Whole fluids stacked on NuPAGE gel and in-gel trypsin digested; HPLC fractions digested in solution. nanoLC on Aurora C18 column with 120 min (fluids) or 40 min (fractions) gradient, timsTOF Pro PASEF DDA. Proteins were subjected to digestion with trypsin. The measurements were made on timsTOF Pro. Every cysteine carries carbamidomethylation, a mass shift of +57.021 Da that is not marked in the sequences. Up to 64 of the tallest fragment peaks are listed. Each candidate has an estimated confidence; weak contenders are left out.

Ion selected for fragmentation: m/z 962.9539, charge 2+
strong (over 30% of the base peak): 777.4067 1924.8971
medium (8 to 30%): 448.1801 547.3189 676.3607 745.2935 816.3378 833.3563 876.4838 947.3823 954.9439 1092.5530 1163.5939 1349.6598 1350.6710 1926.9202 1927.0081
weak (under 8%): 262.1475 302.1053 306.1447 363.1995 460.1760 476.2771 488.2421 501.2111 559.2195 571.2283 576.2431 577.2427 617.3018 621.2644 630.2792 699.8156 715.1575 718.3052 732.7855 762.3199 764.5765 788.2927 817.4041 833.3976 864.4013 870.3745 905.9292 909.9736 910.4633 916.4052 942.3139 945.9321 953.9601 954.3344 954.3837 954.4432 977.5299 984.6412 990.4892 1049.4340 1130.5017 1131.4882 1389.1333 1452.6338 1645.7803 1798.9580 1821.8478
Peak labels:
  262.1475 y(2) +SR
  363.1995 y(3) +T
  476.2771 y(4) +I
  547.3189 y(5) +A
  676.3607 y(6) +E
  777.4067 y(7) +T
  876.4838 y(8) +V
  977.5299 y(9) +T
  1092.5530 y(10) +D
  1163.5939 y(11) +A
  1349.6598 y(12) +W
  905.9292 y(16) 2+
  448.1801 b(4)
  576.2431 b(5) +Q
  762.3199 b(6) +W
  833.3563 b(7) +A
  1049.4340 b(9) +DT
  559.2195 b(5)-NH3
  745.2935 b(6)-NH3
  816.3378 b(7)-NH3
  1130.5017 b(10)-H2O
  1131.4882 b(10)-NH3
  1645.7803 b(15)-H2O
  953.9601 precursor-H2O 2+
  954.4432 precursor-NH3 2+
  1924.8971 precursor
  501.2111 GEQW internal
  1350.6710 y(12) iso1
Matches:
1) NFGEQWADTVTEAITSR	firm
Modified residues: none
Monoisotopic mass: 1923.8963 Da
Share of listed intensity explained: 66%
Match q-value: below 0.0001
Protein match: Zona pellucida protein AX 1 (LOC109113634, A0A8C2CWQ3)
Location: 187-203
Precursor neutral mass: 1923.893 Da